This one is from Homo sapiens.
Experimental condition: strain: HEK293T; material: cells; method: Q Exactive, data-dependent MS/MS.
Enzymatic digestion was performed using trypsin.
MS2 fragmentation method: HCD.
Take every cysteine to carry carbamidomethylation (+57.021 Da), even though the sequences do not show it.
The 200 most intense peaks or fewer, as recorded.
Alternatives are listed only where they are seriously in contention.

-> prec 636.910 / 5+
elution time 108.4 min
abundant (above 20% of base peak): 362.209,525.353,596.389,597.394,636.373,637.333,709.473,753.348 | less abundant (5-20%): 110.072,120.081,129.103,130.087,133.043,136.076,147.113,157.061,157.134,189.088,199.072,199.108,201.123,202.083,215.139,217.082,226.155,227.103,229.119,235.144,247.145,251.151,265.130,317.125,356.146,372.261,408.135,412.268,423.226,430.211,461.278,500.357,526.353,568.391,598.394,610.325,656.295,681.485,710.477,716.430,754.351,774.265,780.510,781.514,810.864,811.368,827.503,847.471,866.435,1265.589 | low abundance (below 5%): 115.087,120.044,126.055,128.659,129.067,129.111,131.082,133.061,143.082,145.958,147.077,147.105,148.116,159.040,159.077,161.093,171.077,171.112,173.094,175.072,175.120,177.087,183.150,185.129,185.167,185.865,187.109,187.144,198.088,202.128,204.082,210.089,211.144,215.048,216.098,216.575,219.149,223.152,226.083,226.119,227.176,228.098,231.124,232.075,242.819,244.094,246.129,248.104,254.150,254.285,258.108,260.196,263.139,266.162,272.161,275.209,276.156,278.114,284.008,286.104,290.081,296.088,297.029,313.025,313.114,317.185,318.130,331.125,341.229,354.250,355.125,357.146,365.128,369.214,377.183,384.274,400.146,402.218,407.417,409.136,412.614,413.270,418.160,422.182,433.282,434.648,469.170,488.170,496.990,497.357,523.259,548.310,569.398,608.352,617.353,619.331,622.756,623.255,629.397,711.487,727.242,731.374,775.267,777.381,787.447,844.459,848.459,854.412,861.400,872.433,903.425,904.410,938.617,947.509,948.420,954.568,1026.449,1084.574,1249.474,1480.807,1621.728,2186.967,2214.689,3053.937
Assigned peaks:
m/z 596.389: b6
m/z 709.473: b7
m/z 525.353: b5
m/z 597.394: b6 isotope
m/z 372.261: y3
m/z 710.477: b7 isotope
m/z 412.268: b4
m/z 129.103: y1-H2O
m/z 780.510: b8
m/z 568.391: a6
m/z 226.155: internal KP
m/z 227.103: internal PE
m/z 526.353: b5 isotope
m/z 133.043: Imm-C(cam)
m/z 147.113: y1
m/z 716.430: y6
m/z 500.357: y4
m/z 810.864: y13^2
m/z 202.083: internal NS
m/z 199.108: internal TP
m/z 157.061: internal SS-H2O
m/z 598.394: b6 2nd isotope
m/z 781.514: b8 isotope
m/z 199.072: internal SE-H2O
m/z 356.146: internal PEE
m/z 217.082: internal SE
m/z 774.265: internal PEECEE
m/z 1265.589: y10
m/z 189.088: internal ST
m/z 130.087: y1-NH3
m/z 847.471: y7
m/z 157.134: internal LA-CO
m/z 811.368: y13^2 isotope
m/z 175.072: internal SS
m/z 185.129: internal LA
m/z 497.357: a5
m/z 159.077: internal AS
m/z 331.125: internal SEN
m/z 226.083: internal EN-H2O
m/z 413.270: b4 isotope
m/z 171.077: internal ST-H2O
m/z 629.397: y5
m/z 244.094: internal EN
m/z 948.420: y16^2
m/z 384.274: a4
m/z 147.077: internal SS-CO
m/z 254.150: internal LAS-H2O
m/z 775.267: internal PEECEE isotope
m/z 290.081: internal EC
m/z 569.398: a6 isotope
m/z 313.114: internal SEN-H2O
m/z 954.568: b10
m/z 272.161: internal LAS
m/z 161.093: internal ST-CO
m/z 143.082: internal AA
m/z 354.250: y3-H2O
m/z 357.146: internal PEE isotope
m/z 341.229: b3
m/z 216.098: internal EN-CO
m/z 275.209: y2
m/z 131.082: internal AS-CO
m/z 418.160: internal SSEN
m/z 171.112: internal TP-CO
m/z 115.087: internal AA-CO
m/z 148.116: y1 isotope
Assignment: RLAALALASSENSSSTPEECEEMSEKPKK via the M+1 peak (prob. 70%) or RLAALALASSEN[Deamidated]SSSTPEECEEMSEKPKK (prob. 20%)
Either deamidation, or the instrument picked a heavier isotope.
Taxon: Homo sapiens